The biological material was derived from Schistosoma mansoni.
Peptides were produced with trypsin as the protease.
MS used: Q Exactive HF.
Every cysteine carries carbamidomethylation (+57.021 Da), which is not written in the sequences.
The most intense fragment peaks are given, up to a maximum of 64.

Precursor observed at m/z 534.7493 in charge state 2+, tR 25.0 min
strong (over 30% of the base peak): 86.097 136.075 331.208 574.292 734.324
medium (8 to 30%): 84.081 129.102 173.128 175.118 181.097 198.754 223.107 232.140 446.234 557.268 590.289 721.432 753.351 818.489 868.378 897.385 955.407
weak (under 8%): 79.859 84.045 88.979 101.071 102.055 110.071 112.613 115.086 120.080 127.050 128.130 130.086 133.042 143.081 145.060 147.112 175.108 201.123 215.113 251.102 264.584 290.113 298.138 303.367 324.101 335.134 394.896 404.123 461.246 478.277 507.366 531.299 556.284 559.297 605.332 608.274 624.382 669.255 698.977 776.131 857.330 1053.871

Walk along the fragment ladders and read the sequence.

The precursor ion (m/z 534.7493, charge 2+) has a neutral mass of 1067.484 Da.

Stepping through the y ions from the C-terminus, beginning from water plus a proton (19.018):
y1 175.118: +156.100 = R
y 461.246: +286.128 = an open gap
y 590.289: +129.043 = E
y 753.351: +163.062 = Y
y 868.378: +115.027 = D
y 955.407: +87.029 = S
Whole peptide (MH+) minus the last y ion: 113.08 = L/I

Together the steps give LSDYE(286.128 Da)R, with each open stretch written as its mass. Read L as L or I.

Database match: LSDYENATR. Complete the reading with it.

The gap of 286.128 is NAT, calculated 286.128.
Total: 1067.488 Da calculated, 1067.484 Da from the precursor.

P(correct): 99%
Peak annotations: 84.045 E-H2O immonium, 86.097 L/I immonium, 102.055 E immonium, 136.075 Y immonium, 173.128 a2, 175.118 y1, 201.123 b2, 298.138 b3-H2O, 461.246 y4, 590.289 y5, 753.351 y6, 868.378 y7, 955.407 y8
Likely co-fragmented peptide: GDYCQDVGR, charge 2, m/z 535.22; its peaks: 232.140 y2, 331.208 y3, 446.234 y4, 574.292 y5, 734.324 y6, 897.385 y7